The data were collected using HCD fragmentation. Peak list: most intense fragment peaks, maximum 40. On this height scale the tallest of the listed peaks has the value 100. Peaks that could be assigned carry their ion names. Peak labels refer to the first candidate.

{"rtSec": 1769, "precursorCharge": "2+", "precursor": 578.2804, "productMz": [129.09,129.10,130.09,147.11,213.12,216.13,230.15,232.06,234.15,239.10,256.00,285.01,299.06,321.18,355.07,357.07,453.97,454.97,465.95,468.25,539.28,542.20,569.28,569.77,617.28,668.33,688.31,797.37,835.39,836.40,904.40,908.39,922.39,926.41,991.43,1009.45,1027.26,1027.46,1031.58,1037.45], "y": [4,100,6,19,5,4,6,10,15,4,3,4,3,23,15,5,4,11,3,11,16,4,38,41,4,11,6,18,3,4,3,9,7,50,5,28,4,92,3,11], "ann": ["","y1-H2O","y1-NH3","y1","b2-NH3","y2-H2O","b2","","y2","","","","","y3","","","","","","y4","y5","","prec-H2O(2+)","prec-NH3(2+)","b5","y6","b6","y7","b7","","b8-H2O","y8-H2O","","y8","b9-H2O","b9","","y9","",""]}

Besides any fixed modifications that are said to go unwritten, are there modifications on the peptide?
No, none to report.

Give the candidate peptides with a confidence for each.
- KTEEEAFSSK: near certain

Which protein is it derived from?
DCN1-like protein 4 (DCUN1D4, Q92564), residues 95 to 104.